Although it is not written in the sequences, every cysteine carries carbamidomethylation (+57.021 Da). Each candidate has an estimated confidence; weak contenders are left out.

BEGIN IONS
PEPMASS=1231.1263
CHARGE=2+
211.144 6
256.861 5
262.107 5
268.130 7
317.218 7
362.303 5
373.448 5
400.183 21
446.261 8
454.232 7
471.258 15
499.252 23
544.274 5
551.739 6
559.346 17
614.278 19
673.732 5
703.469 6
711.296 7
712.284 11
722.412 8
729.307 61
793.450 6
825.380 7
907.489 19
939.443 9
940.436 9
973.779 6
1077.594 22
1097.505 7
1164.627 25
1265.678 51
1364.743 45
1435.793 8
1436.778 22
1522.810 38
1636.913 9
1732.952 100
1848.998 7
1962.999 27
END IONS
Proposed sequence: PSTNVDDPLSAVTSGINAYLEAVK (very high)
Elemental formula: C107H173N27O39
Monoisotopic mass: 2460.2384 Da
Mass error: -0.1 ppm
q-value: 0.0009
Precursor neutral mass: 2460.238 Da
Residues the ladder does not order: P1-N4, P8-L9, G15-I16, A22-K24
Identified fragments: 1732.952 y17 | 729.307 b7 | 1265.678 y12 | 1364.743 y13 | 1522.810 y15 | 1962.999 y19 | 1164.627 y11 | 499.252 b5 | 1077.594 y10 | 400.183 b4 | 907.489 y8 | 614.278 b6 | 559.346 y5 | 471.258 a5 | 712.284 b7-NH3 | 939.443 b9 | 446.261 y4 | 1435.793 y14 | 722.412 y6 | 317.218 y3 | 268.130 b3-H2O | 1097.505 b11 | 711.296 b7-H2O | 211.144 int(PL) | 793.450 y7

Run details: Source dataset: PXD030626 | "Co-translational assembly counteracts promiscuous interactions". Species of origin: Saccharomyces cerevisiae. The study asks whether structural motifs in yeast nucleoporins drive co-translational assembly of nuclear pore subcomplexes. Quantitative mass spectrometry of StrepII-tagged Nsp1 pull-downs compared complex composition between Nup57 wild-type and Nup57 mutant strains (alpha-beta domain deletion and CCS1 chimeras with Nup82). Conditions of this sample: material: affinity pull-down eluate. The peptides come from proteins digested with trypsin. Instrument: Orbitrap Fusion Lumos. The peak lists were processed by MaxQuant, which moves fragments of known charge to their 1+ m/z.